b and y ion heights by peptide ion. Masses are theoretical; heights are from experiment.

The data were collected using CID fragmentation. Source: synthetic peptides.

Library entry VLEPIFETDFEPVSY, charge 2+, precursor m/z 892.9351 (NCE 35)
1320.636:1.00 = b11
465.234:0.60 = y4
957.420:0.59 = y8
828.450:0.58 = b7
1516.757:0.31 = b13
699.408:0.29 = b6
1086.463:0.28 = y9
1191.593:0.28 = b10
1233.531:0.24 = y10
929.498:0.21 = b8
552.339:0.18 = b5
594.277:0.18 = y5
856.372:0.18 = y7
1443.668:0.11 = y12
269.113:0.10 = y2
1044.525:0.07 = b9
342.202:0.06 = b3
741.345:0.06 = y6
1603.789:0.02 = b14
368.182:0.01 = y3

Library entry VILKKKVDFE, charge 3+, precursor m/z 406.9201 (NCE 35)
503.800:1.00 = y8++
536.350:0.28 = b9++
560.342:0.21 = y9++
462.816:0.17 = b8++
213.160:0.08 = b2
295.129:0.06 = y2
148.060:0.04 = y1
383.211:0.03 = y6++
447.258:0.03 = y7++
509.224:0.03 = y4
326.244:0.02 = b3
355.768:0.02 = b6++
454.339:0.02 = b4
582.434:0.01 = b5
765.414:0.01 = y6

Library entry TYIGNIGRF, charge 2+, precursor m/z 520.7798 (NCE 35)
776.441:1.00 = y7
663.357:0.65 = y6
265.118:0.54 = b2
379.209:0.32 = y3
438.240:0.27 = b8++
388.724:0.24 = y7++
378.202:0.18 = b3
492.293:0.12 = y4
606.336:0.10 = y5
662.351:0.10 = b6
875.473:0.10 = b8
166.086:0.07 = y1
470.256:0.06 = y8++
322.187:0.05 = y2
435.224:0.04 = b4
549.267:0.01 = b5

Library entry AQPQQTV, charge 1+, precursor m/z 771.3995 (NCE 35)
572.304:1.00 = y5
654.321:0.09 = b6
553.273:0.06 = b5
347.193:0.03 = y3
425.214:0.02 = b4

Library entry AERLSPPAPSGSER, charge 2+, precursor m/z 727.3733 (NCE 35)
897.442:1.00 = y9
627.333:0.98 = y12++
822.447:0.44 = b8
1097.559:0.40 = y11
557.304:0.39 = b5
984.474:0.36 = y10
1279.628:0.33 = b13
357.188:0.25 = b3
632.300:0.25 = y6
800.390:0.18 = y8
703.337:0.17 = y7
449.225:0.13 = y9++
470.272:0.08 = b4
448.215:0.04 = y4
654.357:0.04 = b6
691.855:0.04 = y13++
1006.532:0.04 = b10
411.727:0.03 = b8++
535.247:0.03 = y5
1063.553:0.03 = b11
1150.585:0.03 = b12
503.769:0.02 = b10++
640.318:0.02 = b13++
751.410:0.02 = b7
919.500:0.02 = b9
304.162:0.01 = y2
376.208:0.01 = b7++
460.253:0.01 = b9++
492.741:0.01 = y10++
532.280:0.01 = b11++

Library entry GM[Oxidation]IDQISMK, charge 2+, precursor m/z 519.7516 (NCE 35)
834.439:1.00 = y7
721.355:0.82 = y6
365.185:0.48 = y3
205.064:0.34 = b2
491.241:0.31 = y8++
674.318:0.30 = b6
318.148:0.16 = b3
478.269:0.15 = y4
606.328:0.15 = y5
892.390:0.15 = b8
761.350:0.14 = b7
433.175:0.10 = b4
278.153:0.09 = y2
561.234:0.08 = b5
417.723:0.03 = y7++
361.181:0.01 = y6++

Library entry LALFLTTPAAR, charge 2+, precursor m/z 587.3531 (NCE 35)
616.341:1.00 = y6
729.425:0.71 = y7
414.246:0.57 = y4
515.294:0.55 = y5
558.365:0.53 = b5
876.494:0.35 = y8
445.281:0.30 = b4
760.460:0.27 = b7
495.293:0.26 = y9++
530.811:0.20 = y10++
659.413:0.19 = b6
298.213:0.18 = b3
989.578:0.07 = y9
185.128:0.05 = b2
438.751:0.03 = y8++
999.587:0.01 = b10